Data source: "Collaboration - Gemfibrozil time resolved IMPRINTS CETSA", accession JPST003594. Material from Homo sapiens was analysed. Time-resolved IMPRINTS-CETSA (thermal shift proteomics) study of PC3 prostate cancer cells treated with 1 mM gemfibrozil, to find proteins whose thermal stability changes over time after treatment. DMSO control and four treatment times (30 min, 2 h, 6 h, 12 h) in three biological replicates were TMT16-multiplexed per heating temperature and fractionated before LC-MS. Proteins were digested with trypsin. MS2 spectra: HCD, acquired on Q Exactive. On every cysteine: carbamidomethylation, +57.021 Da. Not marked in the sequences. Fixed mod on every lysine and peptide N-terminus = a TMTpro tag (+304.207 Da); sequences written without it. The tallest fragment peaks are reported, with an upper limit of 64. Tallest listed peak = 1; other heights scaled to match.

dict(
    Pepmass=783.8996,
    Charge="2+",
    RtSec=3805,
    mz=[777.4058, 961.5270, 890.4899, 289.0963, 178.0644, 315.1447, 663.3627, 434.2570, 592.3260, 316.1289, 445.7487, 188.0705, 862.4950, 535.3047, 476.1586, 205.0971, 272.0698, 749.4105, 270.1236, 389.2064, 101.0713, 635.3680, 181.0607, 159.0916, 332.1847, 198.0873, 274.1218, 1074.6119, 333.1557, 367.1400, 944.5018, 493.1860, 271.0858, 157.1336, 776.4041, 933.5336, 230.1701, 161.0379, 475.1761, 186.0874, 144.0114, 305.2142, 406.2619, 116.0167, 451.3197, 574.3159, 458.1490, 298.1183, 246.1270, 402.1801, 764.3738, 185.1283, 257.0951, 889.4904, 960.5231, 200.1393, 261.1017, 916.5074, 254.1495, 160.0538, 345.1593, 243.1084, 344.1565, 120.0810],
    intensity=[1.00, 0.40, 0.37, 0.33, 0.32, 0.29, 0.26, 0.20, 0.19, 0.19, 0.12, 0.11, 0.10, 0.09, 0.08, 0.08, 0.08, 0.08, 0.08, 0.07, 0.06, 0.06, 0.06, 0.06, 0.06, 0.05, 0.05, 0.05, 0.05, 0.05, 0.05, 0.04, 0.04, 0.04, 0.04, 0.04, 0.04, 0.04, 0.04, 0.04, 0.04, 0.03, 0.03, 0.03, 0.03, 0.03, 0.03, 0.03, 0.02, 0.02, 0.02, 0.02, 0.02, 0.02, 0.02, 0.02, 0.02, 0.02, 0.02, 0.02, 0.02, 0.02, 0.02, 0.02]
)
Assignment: ETGANLAICQW (almost certain)
Error: +0.9 ppm | Matched intensity: 75% | Bond coverage: 10 of 10 | Organism: Homo sapiens | Measured neutral mass: 1565.785 Da | Specificity: one end was not made by the enzyme | Stretches of unproven order: none
Ions assigned:
101.0713 imm. Q
157.1336 int LA-CO
159.0916 imm. W
185.1283 int LA
186.0874 int AN
205.0971 y1
243.1084 int GAN
246.1270 int IC-CO
261.1017 int CQ-CO
274.1218 int IC
289.0963 int CQ
305.2142 whole tag
315.1447 y2-H2O
316.1289 y2-NH3
333.1557 y2
344.1565 int TGAN
345.1593 int AIC
402.1801 int ICQ
406.2619 a1
434.2570 b1
475.1761 y3-H2O
476.1586 y3-NH3
493.1860 y3
535.3047 b2
574.3159 b3-H2O
592.3260 b3
635.3680 a4
663.3627 b4
749.4105 a5
777.4058 b5
862.4950 a6
890.4899 b6
933.5336 a7
944.5018 b7-NH3
961.5270 b7
1074.6119 b8